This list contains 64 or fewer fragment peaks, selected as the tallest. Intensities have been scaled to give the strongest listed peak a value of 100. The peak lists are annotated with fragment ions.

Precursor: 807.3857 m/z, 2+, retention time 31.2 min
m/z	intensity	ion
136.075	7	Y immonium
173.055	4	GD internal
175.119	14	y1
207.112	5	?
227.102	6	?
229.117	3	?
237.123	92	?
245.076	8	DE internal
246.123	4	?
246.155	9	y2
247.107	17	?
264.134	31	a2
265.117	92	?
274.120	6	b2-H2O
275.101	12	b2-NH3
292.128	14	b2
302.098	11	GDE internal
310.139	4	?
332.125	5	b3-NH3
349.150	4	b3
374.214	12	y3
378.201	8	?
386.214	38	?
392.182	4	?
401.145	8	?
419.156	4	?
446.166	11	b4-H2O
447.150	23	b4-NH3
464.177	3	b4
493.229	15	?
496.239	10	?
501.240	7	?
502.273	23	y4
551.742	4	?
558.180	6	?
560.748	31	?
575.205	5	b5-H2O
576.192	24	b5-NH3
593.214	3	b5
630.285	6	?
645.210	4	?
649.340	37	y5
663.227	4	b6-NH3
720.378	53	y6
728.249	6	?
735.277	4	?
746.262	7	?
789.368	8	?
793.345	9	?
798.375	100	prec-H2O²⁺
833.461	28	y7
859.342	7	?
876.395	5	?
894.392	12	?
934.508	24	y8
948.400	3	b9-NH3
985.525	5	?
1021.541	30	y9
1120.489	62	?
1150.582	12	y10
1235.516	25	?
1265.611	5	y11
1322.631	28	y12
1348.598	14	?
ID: QYGDESTLAFQQAR, 0.90
Mods: none | Formula: C69H104N20O25 | Calculated mass: 1612.7481 Da | Mass error: +5.4 ppm | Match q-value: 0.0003 | Order not fixed by the main ion series: Q1-Y2
Likely co-fragmented peptide: TYIDPETYEDPNR/2 at m/z 806.86, with 265.117 [b2], 378.201 [b3], 386.214 [y3], 493.229 [b4], 501.240 [y4], 630.285 [y5], 793.345 [y6], 894.392 [y7], 1120.489 [y9], 1235.516 [y10], 1348.598 [y11]

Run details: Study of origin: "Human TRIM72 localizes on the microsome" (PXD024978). The analysed material came from Homo sapiens. The study asks which vesicles human TRIM72 binds when it is overexpressed in cells. Strep-tagged human TRIM72 was expressed in HEK293T cells and affinity purified, and the microvesicle-containing size exclusion fraction was profiled by proteomics, followed by gene ontology analysis. There is one run and no group comparison. Conditions of this sample: strain: HEK293T; material: TRIM72-bound microvesicle fraction (size exclusion chromatography); genotype: overexpression of 2xStrep-tagged human TRIM72; time: 48 h after transfection; extract: streptactin affinity purification and size exclusion fraction, FASP digest. The sample was digested using trypsin. Spectra were recorded on Q Exactive using HCD fragmentation.